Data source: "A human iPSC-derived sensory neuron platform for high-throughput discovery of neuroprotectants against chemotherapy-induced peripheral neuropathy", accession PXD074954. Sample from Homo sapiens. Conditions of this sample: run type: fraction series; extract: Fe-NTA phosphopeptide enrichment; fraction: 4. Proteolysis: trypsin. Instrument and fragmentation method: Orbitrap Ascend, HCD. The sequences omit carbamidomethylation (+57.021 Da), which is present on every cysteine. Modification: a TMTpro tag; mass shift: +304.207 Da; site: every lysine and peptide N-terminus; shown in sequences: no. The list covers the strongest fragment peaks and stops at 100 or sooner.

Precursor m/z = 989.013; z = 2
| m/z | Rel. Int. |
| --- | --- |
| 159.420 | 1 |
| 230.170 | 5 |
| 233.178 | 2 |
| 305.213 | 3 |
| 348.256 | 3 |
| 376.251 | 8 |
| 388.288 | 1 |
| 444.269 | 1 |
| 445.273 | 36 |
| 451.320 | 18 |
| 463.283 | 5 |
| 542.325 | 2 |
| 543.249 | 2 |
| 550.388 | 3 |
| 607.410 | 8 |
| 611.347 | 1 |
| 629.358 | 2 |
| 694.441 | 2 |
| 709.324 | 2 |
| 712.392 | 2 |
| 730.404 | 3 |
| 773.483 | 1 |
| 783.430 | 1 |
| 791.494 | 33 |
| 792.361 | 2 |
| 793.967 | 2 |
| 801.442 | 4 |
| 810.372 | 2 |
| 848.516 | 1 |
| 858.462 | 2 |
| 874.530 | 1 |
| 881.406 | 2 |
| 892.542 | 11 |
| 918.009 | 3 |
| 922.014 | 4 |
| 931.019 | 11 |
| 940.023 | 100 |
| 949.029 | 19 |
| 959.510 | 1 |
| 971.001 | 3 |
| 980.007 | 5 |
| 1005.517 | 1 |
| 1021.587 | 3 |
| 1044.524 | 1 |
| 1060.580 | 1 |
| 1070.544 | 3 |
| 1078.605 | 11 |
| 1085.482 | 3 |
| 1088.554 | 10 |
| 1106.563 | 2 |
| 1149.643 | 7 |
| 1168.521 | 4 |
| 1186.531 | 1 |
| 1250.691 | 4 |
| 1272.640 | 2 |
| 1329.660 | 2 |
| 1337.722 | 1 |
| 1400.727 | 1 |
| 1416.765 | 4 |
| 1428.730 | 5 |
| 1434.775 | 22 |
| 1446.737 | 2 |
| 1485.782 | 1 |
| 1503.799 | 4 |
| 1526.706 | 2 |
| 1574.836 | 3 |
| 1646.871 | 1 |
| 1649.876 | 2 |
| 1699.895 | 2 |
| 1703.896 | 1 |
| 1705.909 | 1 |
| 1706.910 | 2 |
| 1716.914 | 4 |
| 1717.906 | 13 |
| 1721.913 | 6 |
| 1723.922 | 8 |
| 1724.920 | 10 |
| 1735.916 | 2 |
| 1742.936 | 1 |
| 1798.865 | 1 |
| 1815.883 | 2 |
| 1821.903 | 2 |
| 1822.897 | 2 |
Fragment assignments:
y1 +K: 451.320
y2 +V: 550.388
y3 +G: 607.410
y4 +S: 694.441
y5 +P: 791.494
y6 +T: 892.542
y7 +E: 1021.587
y8 +G: 1078.605
y9 +A: 1149.643
y10 +T: 1250.691
y11 +S: 1337.722
y12 +P: 1434.775
b1 +A: 376.251
b2 +S[Phospho]: 543.249
b8: 1085.482
b9 +T: 1186.531
b13: 1526.706
y5-H2O: 773.483
y6-H2O: 874.530
y12-H2O: 1416.765
y13-H3PO4: 1503.799
b2-H3PO4: 445.273
b3-H3PO4: 542.325
b4-H3PO4: 629.358
b4-H2O: 709.324
b5-H3PO4: 730.404
b5-H2O: 810.372
b6-H3PO4: 801.442
b6-H2O: 881.406
b7-H3PO4: 858.462
b9-H3PO4: 1088.554
b9-H2O: 1168.521
b11-H3PO4: 1272.640
b12-H3PO4: 1329.660
b13-H3PO4: 1428.730
a1: 348.256
parent-H3PO4 2+: 940.023
parent-H2O 2+: 980.007
whole tag: 305.213
Peptide candidates:
* AS[Phospho]PSTAGETPSGVK - 0.99
Monoisotopic mass: 1976.0113 Da
From protein: Translation initiation factor eIF2B subunit delta (EIF2B4, Q9UI10)
Protein positions: 129-142
Protein's organism: Homo sapiens
Order not fixed by the main ion series: none